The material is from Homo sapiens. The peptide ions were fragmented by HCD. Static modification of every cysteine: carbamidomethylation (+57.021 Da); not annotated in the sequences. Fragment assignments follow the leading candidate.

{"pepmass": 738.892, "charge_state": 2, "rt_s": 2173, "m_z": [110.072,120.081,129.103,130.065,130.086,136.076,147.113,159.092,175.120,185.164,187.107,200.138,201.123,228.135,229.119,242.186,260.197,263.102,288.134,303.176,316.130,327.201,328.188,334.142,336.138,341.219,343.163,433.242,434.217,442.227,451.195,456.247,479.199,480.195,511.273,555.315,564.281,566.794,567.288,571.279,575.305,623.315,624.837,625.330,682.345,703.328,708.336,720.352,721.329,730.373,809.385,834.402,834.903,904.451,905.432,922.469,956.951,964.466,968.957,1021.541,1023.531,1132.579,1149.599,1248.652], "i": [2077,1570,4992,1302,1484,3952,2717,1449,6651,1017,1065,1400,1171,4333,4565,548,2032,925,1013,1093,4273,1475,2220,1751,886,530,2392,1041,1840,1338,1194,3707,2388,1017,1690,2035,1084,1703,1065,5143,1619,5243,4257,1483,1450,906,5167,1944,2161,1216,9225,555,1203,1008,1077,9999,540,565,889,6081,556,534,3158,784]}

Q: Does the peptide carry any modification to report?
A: Modifications to report: none.

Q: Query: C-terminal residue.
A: R (arginine).

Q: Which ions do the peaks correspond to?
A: imm. H = 110.072, y1 = 175.120, int(VQ-28) = 200.138, a2 = 201.123, int(VQ) = 228.135, b2 = 229.119, y2 = 303.176, int(VQV) = 327.201, b3 = 328.188, int(QVI) = 341.219, int(DVQ) = 343.163, y3 = 434.217, int(DVQV) = 442.227, b4 = 456.247, y8^2+ = 511.273, b5 = 555.315, y9-17^2+ = 566.794, y4 = 571.279, y9^2+ = 575.305, y10^2+ = 624.837, y11^2+ = 682.345, y5 = 708.336, parent-17^2+ = 730.373, y6 = 809.385, y7-18 = 904.451, y7 = 922.469, y8 = 1021.541, y9-17 = 1132.579, y9 = 1149.599

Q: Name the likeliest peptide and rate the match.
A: IDVQVITHHMQR, 99%